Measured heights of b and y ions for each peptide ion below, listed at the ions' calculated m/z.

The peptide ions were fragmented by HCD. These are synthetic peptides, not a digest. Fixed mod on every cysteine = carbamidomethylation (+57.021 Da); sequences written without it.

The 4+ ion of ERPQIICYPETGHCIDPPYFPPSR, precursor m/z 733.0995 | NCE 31
175.119 [18](y1) 228.632 [24](y4^2) 286.151 [8](b2) 359.204 [16](y3) 369.219 [6](b6^2)
432.224 [14](y7^2) 449.234 [9](b7^2) 456.257 [100](y4) 480.751 [43](y8^2) 511.262 [11](b4)
603.325 [39](y5) 624.346 [33](b5) 766.388 [22](y6) 863.441 [27](y7) 897.461 [23](b7)
927.935 [10](b15^2) 935.433 [26](y16^2) 960.494 [56](y8) 985.448 [76](b16^2) 1033.975 [10](b17^2)
1060.524 [20](b8) 1348.635 [8](y11)

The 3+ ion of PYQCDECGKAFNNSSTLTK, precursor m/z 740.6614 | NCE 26
147.113 [12](y1) 248.160 [21](y2) 261.123 [51](b2) 361.245 [7](y3) 389.182 [34](b3)
432.725 [1](y8^2) 462.292 [5](y4) 506.259 [1](y9^2) 541.777 [2](y10^2) 549.213 [8](b4)
549.324 [5](y5) 569.718 [2](b9^2) 605.237 [17](b10^2) 605.825 [4](y11^2) 634.336 [7](y12^2)
636.356 [9](y6) 664.240 [17](b5) 678.771 [9](b11^2) 714.351 [19](y13^2) 735.792 [4](b12^2)
750.399 [15](y7) 778.872 [27](y14^2) 792.814 [3](b13^2) 793.282 [9](b6) 836.386 [22](y15^2)
864.442 [24](y8) 879.846 [1](b15^2) 916.401 [84](y16^2) 930.370 [4](b16^2) 953.313 [6](b7)
980.430 [100](y17^2) 986.912 [3](b17^2) 1010.334 [6](b8) 1011.511 [28](y9) 1037.436 [3](b18^2)
1061.962 [58](y18^2) 1082.548 [29](y10) 1138.429 [6](b9) 1209.466 [1](b10) 1210.643 [2](y11)
1267.664 [3](y12) 1356.535 [1](b11) 1427.695 [1](y13) 1584.621 [1](b13) 1671.764 [1](y15)

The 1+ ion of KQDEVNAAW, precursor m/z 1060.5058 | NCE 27
257.161 [5](b2) 372.188 [9](b3) 501.230 [14](b4) 600.299 [41](b5) 714.342 [21](b6)
785.379 [50](b7) 856.416 [100](b8) 932.411 [4](y8)

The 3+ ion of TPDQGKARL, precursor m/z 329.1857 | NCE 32
132.102 [2](y1) 244.171 [4](y4^2) 288.203 [12](y2) 314.135 [3](b3) 336.711 [14](y6^2)
359.240 [67](y3) 394.225 [36](y7^2) 442.751 [22](y8^2) 487.335 [20](y4) 544.357 [100](y5)
672.415 [63](y6) 787.442 [71](y7)

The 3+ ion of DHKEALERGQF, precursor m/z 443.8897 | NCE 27
166.086 [70](y1) 253.093 [49](b2) 255.619 [5](b4^2) 291.138 [17](b5^2) 347.680 [24](b6^2)
351.166 [1](y3) 375.201 [4](y6^2) 381.188 [10](b3) 412.201 [4](b7^2) 490.251 [16](b8^2)
507.267 [13](y4) 510.231 [14](b4) 518.762 [12](b9^2) 539.288 [18](y9^2) 581.268 [16](b5)
582.791 [100](b10^2) 607.817 [3](y10^2) 636.310 [53](y5) 694.352 [3](b6) 749.394 [12](y6)
820.431 [3](y7) 949.474 [1](y8)

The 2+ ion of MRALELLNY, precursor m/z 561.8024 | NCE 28
182.081 [33](y1) 288.149 [2](b2) 296.124 [46](y2) 301.160 [1](b5^2) 357.702 [10](b6^2)
359.186 [1](b3) 409.208 [5](y3) 414.244 [8](b7^2) 471.265 [3](b8^2) 472.270 [9](b4)
522.292 [2](y4) 601.313 [31](b5) 651.335 [1](y5) 714.397 [87](b6) 827.481 [100](b7)
941.524 [44](b8)

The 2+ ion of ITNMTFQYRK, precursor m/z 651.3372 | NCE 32
147.113 [18](y1) 215.139 [34](b2) 303.214 [9](y2) 329.182 [32](b3) 421.730 [4](y6^2)
466.277 [18](y3) 487.250 [11](y7^2) 544.271 [38](y8^2) 594.336 [37](y4) 594.795 [54](y9^2)
741.404 [62](y5) 842.452 [100](y6) 973.492 [52](y7) 1087.535 [86](y8) 1155.562 [4](b9)
1188.583 [33](y9)

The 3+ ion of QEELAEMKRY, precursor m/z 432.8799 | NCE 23
182.081 [10](y1) 258.108 [3](b2) 299.163 [27](y4^2) 363.684 [25](y5^2) 399.202 [100](y6^2)
455.744 [68](y7^2) 466.277 [5](y3) 520.266 [83](y8^2) 558.279 [3](b9^2) 571.272 [3](b5)
584.787 [16](y9^2) 597.318 [7](y4) 726.360 [6](y5) 797.397 [4](y6)

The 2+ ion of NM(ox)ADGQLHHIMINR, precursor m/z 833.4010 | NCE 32
175.119 [28](y1) 262.086 [27](b2) 289.162 [15](y2) 402.246 [13](y3) 460.748 [20](y7^2)
533.286 [52](y4) 609.830 [88](y10^2) 646.370 [51](y5) 667.343 [21](y11^2) 702.862 [20](y12^2)
783.429 [100](y6) 883.373 [11](b8) 920.488 [70](y7) 1033.572 [30](y8) 1161.631 [12](y9)
1218.652 [20](y10) 1333.679 [17](y11) 1404.716 [28](y12)

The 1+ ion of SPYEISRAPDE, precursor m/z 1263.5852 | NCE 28
590.282 [10](b5) 787.394 [15](y7) 833.415 [22](b7) 904.452 [20](b8) 916.437 [5](y8)
1001.505 [6](b9) 1079.500 [9](y9) 1116.532 [100](b10)

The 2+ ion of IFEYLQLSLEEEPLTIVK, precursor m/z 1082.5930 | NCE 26
246.181 [6](y2) 261.160 [7](b2) 359.265 [10](y3) 390.202 [13](b3) 553.266 [32](b4)
666.350 [32](b5) 670.450 [41](y6) 794.408 [39](b6) 799.492 [12](y7) 907.492 [43](b7)
928.535 [33](y8) 1057.578 [60](y9) 1170.662 [30](y10) 1257.694 [100](y11) 1370.778 [37](y12)
1498.836 [22](y13) 1611.920 [9](y14)

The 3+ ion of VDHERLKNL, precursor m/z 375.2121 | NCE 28
132.102 [10](y1) 215.103 [10](b2) 246.145 [11](y2) 319.156 [2](b5^2) 322.216 [1](y5^2)
352.162 [4](b3) 374.240 [4](y3) 375.698 [1](b6^2) 386.737 [5](y6^2) 439.746 [16](b7^2)
455.267 [81](y7^2) 481.204 [1](b4) 487.324 [1](y4) 496.767 [19](b8^2) 512.780 [100](y8^2)
637.305 [2](b5) 643.425 [7](y5) 750.389 [2](b6) 772.468 [24](y6) 878.484 [3](b7)

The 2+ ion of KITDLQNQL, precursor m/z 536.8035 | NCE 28
132.102 [30](y1) 242.186 [16](b2) 260.160 [16](y2) 286.176 [7](b5^2) 343.234 [28](b3)
350.205 [12](b6^2) 374.203 [24](y3) 407.227 [35](b7^2) 458.261 [29](b4) 471.256 [24](b8^2)
502.262 [11](y4) 571.345 [56](b5) 699.404 [100](b6) 813.446 [36](b7) 941.505 [33](b8)

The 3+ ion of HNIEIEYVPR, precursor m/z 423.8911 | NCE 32
136.589 [1](y2^2) 175.119 [36](y1) 186.124 [3](y3^2) 252.109 [48](b2) 272.172 [76](y2)
365.193 [42](b3) 371.240 [27](y3) 494.236 [92](b4) 534.303 [100](y4) 607.320 [24](b5)
663.346 [43](y5) 736.362 [12](b6) 776.430 [7](y6) 899.426 [2](b7)